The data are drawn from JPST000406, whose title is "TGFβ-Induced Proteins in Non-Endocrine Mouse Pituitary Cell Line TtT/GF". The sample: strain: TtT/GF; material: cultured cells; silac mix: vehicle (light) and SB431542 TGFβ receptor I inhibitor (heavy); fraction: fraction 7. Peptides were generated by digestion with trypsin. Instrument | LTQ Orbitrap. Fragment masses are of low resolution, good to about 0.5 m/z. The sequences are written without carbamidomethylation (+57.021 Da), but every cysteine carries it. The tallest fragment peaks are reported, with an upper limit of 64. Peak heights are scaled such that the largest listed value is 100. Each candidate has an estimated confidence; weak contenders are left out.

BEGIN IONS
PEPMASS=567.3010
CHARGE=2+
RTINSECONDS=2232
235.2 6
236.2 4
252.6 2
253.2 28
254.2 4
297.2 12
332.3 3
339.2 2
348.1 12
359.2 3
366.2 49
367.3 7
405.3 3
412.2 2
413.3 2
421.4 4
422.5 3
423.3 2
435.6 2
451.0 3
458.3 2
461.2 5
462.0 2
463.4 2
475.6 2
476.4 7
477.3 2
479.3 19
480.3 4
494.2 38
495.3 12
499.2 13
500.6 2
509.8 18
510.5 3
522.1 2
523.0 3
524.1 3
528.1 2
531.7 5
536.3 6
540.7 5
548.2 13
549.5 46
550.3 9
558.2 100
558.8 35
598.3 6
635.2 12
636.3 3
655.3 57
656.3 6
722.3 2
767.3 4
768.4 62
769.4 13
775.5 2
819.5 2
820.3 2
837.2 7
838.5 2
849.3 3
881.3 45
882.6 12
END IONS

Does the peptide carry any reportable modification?
Yes. Present: a heavy SILAC label on K11.

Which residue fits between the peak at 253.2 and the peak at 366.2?
Difference 113.0, in line with leucine or isoleucine (L/I) (residue mass 113.1).

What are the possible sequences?
1) DHLLGVSDSGK(+6)	99%

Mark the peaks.
parent-18(2+) = 558.2; y8 = 768.4; y7 = 655.3; b3 = 366.2; y9 = 881.3; b2 = 253.2; b4 = 479.3; y10(2+) = 509.8; y8 iso1 = 769.4; y5 = 499.2; b3-18 = 348.1; b6 = 635.2; y3 = 297.2; b3 iso1 = 367.3; y7 iso1 = 656.3; y6 = 598.3; b5 = 536.3; b4-18 = 461.2; b4 iso1 = 480.3; b6 iso1 = 636.3; y4 = 412.2; b8-18 = 819.5; b7 = 722.3

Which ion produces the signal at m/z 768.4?
You are looking at y8 at m/z 768.4, which corresponds to the last 8 residues (LGVSDSGK), charge 1+.

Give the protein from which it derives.
Guanine deaminase (Gda, Q9R111), residues 31 to 41; the same sequence is also encoded elsewhere (other genes: 1).

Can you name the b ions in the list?
b2, b3, b4, b5, b6 and b7.